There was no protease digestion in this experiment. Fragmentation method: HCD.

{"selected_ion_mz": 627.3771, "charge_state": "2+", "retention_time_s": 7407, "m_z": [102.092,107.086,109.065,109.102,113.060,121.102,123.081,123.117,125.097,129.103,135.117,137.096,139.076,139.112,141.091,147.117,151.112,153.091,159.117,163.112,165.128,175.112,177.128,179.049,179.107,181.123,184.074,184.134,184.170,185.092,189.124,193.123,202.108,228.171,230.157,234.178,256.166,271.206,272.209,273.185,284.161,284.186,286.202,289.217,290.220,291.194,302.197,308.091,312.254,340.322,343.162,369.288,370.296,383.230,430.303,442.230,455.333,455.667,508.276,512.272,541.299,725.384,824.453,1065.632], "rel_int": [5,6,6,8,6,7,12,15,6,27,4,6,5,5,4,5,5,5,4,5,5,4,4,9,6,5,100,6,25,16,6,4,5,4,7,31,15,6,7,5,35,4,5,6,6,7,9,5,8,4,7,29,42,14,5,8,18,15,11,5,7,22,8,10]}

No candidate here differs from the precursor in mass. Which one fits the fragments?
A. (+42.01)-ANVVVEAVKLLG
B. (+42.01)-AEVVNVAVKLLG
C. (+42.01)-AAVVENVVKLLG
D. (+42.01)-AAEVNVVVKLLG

C
Totals of matched b and y ions: 5 for A, 5 for B, 9 for C and 6 for D.

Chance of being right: 0.99
Assigned peaks:
  185.092 b2
  189.124 y2
  256.166 a3
  284.161 b3
  383.230 b4
  430.303 y4
  512.272 b5
  725.384 b7
  824.453 b8
  1065.632 b10